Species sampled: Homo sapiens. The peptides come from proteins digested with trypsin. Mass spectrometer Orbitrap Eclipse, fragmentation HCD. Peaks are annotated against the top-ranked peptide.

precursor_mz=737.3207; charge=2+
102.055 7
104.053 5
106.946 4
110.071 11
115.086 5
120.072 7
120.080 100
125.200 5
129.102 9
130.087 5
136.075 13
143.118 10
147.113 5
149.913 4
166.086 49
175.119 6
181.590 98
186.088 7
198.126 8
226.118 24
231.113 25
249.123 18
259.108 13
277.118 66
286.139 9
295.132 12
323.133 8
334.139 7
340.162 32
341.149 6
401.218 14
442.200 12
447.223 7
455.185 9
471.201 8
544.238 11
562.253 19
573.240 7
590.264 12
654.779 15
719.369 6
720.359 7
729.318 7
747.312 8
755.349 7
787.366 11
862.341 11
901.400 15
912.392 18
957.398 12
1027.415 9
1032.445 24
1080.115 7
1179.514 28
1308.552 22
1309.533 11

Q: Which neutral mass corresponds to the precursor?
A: Result 1472.627 Da; calc: (m/z − 1.00728) × 2.

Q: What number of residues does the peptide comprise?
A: Its length is 12 residues.

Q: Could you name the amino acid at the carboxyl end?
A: Phenylalanine (F).

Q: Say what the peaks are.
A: 166.086 is y1, 295.132 is y2, 442.200 is y3, 573.240 is y4, 912.392 is y7, 1027.415 is y8, 277.118 is b2, 334.139 is b3, 447.223 is b4, 562.253 is b5, 787.366 is b7, 901.400 is b8, 1032.445 is b9, 1179.514 is b10, 1308.552 is b11, 259.108 is b2-H2O, 544.238 is b5-H2O, 102.055 is a1, 249.123 is a2, 226.118 is int PQ, 286.139 is int GID, 340.162 is int PQN, 455.185 is int DPQN, 471.201 is int PQNM, 747.312 is int PQNMFE, 104.053 is immonium M, 120.080 is immonium F

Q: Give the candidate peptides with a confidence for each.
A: EFGIDPQNMFEF (very high)

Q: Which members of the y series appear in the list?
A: y1, y2, y3, y4, y7 and y8.

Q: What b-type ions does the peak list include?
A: b2, b3, b4, b5, b7, b8, b9, b10 and b11.